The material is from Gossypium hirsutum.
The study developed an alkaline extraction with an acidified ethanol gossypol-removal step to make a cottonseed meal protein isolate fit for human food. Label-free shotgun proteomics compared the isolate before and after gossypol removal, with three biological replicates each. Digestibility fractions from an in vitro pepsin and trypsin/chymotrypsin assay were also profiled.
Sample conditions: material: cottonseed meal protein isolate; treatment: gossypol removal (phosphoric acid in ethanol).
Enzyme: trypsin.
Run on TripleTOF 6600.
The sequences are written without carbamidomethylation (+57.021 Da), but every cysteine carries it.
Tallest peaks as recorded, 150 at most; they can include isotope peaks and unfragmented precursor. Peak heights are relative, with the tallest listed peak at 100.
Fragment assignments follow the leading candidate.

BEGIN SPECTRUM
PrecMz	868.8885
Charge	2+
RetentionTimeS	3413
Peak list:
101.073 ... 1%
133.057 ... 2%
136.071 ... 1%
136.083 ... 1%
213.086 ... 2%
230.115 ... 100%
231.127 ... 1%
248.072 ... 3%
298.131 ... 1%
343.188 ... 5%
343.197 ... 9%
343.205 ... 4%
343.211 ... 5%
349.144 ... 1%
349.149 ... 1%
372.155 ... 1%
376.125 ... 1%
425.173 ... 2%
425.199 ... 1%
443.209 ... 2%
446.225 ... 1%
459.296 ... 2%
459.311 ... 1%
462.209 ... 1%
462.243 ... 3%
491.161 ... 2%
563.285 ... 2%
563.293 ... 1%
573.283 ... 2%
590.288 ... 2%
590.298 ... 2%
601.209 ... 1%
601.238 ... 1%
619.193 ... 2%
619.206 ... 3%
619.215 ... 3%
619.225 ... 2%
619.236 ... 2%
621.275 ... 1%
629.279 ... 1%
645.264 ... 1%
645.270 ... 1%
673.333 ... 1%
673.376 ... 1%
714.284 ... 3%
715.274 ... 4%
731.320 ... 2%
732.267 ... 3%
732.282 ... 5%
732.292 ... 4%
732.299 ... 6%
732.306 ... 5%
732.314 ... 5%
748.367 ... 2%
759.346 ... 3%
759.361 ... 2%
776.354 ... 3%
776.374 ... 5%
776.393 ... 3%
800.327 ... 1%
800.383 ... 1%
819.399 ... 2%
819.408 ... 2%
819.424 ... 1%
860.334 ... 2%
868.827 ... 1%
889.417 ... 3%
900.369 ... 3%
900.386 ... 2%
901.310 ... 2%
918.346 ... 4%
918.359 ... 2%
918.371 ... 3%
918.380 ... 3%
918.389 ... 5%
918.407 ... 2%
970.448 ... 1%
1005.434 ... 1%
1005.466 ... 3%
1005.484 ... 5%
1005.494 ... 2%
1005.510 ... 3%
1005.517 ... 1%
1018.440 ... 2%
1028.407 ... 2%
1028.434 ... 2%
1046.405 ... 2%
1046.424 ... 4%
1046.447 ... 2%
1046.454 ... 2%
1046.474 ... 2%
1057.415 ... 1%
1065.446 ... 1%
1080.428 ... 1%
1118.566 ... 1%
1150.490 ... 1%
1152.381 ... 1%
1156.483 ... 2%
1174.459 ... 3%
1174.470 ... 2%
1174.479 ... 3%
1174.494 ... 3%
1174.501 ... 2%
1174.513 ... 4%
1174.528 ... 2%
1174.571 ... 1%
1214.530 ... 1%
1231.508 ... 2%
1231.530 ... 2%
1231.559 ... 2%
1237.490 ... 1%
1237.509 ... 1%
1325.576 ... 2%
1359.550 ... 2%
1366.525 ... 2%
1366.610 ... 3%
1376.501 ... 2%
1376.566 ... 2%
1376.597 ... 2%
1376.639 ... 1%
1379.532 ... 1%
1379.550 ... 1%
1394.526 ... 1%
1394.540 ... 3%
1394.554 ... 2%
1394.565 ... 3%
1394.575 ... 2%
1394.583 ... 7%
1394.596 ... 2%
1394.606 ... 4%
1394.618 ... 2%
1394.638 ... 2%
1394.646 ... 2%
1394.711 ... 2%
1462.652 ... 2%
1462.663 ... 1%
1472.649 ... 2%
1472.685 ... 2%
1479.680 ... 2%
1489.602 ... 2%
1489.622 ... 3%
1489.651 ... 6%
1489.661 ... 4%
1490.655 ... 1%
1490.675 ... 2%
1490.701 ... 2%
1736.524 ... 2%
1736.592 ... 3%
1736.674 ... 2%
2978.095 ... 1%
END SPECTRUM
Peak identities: 213.09 (y2-NH3); 230.12 (y2); 248.07 (b2); 343.20 (y3); 349.15 (internal-QGY); 372.16 (internal-QDQ); 376.13 (b3); 491.16 (b4); 563.29 (y5); 601.21 (b5-H2O); 619.22 (b5); 714.28 (b6-H2O); 715.27 (b6-NH3); 732.30 (b6); 819.40 (y7); 900.37 (b7-H2O); 918.38 (b7); 1005.48 (y8); 1018.44 (a8); 1028.43 (b8-H2O); 1046.45 (b8); 1118.57 (y9); 1156.48 (b9-H2O); 1174.49 (b9); 1231.51 (b10); 1376.57 (b11-H2O); 1394.58 (b11); 1472.69 (y12-NH3); 1489.65 (b12-H2O); 1490.66 (b12-H2O 13C)
Best match: SCQDQIWQQGYLPN, 99%
Molecular formula: C75H109N21O25S
Precursor mass error: +0.0 ppm
Share of listed intensity explained: 42%
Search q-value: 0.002
Protein match: 2S albumin seed storage protein (LOC107959765, A0A1U8PKJ6)
Location: 40-53
Observed mass: 1735.762 Da
Specificity: one end was not made by the enzyme
Stretches of unproven order: S1-C2, P13-N14